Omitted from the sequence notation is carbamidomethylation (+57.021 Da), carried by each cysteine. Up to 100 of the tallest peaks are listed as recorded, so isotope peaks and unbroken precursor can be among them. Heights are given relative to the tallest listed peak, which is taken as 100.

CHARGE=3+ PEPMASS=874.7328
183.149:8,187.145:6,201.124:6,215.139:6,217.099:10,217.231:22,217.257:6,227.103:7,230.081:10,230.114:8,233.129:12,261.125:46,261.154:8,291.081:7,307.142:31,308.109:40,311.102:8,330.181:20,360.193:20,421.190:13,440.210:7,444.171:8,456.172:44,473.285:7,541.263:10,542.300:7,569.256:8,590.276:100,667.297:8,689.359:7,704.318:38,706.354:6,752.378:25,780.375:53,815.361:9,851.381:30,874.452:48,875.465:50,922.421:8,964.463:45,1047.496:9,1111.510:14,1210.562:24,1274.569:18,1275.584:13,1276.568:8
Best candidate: FCLPYVPENDIYM[+15.9949]LFNPWCK
Confidence in the match: high, 99%
Other contenders: n/a
Modifications: oxidation on M13
Theoretical neutral mass: 2621.1793 Da
Mass error: -1.0 ppm
Matched intensity: 62%
Cleavages seen: 10 of 19
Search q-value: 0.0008
Organism: Danio rerio
Residues whose order the peaks leave open: F1-C2, P4-V6, P7-I11, P17-W18, C19-K20
Peak identities: 227.103 = internal PE; 233.129 = internal PY-CO; 261.125 = internal PY; 307.142 = y2; 308.109 = b2; 360.193 = internal PYV; 421.190 = b3; 440.210 = internal VPEN; 444.171 = internal PWC; 456.172 = internal PEND; 569.256 = internal PENDI; 590.276 = y4; 704.318 = y5; 752.378 = a6; 780.375 = b6; 851.381 = y6; 964.463 = y7; 1111.510 = y8; 1274.569 = y9

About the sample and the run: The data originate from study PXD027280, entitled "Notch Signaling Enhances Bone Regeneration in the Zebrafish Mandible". The biological source of the sample is Danio rerio. Homogenized mandible tissue protein (200 µg) digested by FASP with LysC and trypsin, C18 desalted; nanoUPLC 180 min reversed-phase gradient on Q Exactive HF, positive ESI, Top15 data-dependent HCD. Sample conditions: material: regenerating mandible tissue. Digestion: trypsin. The instrument in this experiment was Q Exactive HF. Fragment peaks have been charge-reduced to 1+ wherever their charge could be determined.